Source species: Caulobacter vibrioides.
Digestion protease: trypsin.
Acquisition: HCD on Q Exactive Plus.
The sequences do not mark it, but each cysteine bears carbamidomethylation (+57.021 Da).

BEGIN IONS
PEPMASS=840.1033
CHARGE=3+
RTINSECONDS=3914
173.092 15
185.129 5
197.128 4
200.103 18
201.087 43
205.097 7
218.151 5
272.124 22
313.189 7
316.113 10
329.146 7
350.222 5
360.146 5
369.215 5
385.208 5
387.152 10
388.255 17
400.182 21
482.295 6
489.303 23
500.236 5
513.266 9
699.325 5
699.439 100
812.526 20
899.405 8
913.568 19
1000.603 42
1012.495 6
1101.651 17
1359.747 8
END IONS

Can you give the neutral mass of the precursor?
2517.288 Da. Working: subtract the proton mass 1.00728 from the m/z, then multiply by 3.

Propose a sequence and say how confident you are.
1. AEAQLAEDAIFGSNTSTLPITGLAK	99%

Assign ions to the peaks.
* 218.151 = y2 +AK
* 388.255 = y4 +GL
* 489.303 = y5 +T
* 699.439 = y7 +PI
* 350.222 = y7(2+)
* 812.526 = y8 +L
* 913.568 = y9 +T
* 1000.603 = y10 +S
* 1101.651 = y11 +T
* 1359.747 = y14 +GSN
* 201.087 = b2 +AE
* 272.124 = b3 +A
* 400.182 = b4 +Q
* 513.266 = b5 +L
* 899.405 = b9
* 1012.495 = b10 +I
* 173.092 = a2
* 185.129 = LA internal
* 200.103 = AQ internal
* 205.097 = FG internal
* 313.189 = AQL internal
* 316.113 = AED internal
* 329.146 = EAQ internal
* 369.215 = PITG internal
* 387.152 = AEDA internal
* 482.295 = PITGL internal

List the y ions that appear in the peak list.
y2, y4, y5, y7, y8, y9, y10, y11 and y14.